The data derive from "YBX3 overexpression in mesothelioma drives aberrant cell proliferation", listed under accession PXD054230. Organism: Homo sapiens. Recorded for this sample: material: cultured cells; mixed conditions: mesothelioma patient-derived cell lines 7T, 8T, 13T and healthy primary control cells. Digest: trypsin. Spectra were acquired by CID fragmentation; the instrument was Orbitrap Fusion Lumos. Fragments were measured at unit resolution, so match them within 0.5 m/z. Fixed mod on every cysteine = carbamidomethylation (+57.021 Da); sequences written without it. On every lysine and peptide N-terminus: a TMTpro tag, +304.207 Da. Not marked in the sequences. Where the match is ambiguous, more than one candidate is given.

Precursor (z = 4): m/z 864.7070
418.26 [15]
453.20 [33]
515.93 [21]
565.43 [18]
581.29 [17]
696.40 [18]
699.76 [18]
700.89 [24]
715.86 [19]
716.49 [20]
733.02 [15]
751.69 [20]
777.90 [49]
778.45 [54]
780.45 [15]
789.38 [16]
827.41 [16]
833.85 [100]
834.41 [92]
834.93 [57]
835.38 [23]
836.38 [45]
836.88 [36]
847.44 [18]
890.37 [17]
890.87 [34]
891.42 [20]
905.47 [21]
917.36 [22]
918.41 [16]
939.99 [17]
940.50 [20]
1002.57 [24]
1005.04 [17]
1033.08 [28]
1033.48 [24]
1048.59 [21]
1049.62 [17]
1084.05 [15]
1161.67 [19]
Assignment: IFPGDTILETGEVIPPMKEFPDQHH
Est. probability: 90%
Could also be: none
Precursor mass error: -3.0 ppm; Intensity explained: 39%; Backbone bonds with an ion: 10 of 24; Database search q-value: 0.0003; Organism: Homo sapiens; Neutral mass: 3454.799 Da; Residues the ladder does not order: P3-D5, T6-I7, G11-E12, P15-H25
Peak assignments: 833.85 y11 2+, 834.41 b5, 890.87 y12 2+, 1033.08 y15 2+, 1048.59 b7, 891.42 y7-H2O, 1161.67 b8, 565.43 b2, 1049.62 b7 13C, 939.99 y13 2+, 789.38 b12 2+, 418.26 b1, 1084.05 y16 2+, 780.45 y6 or b12-H2O 2+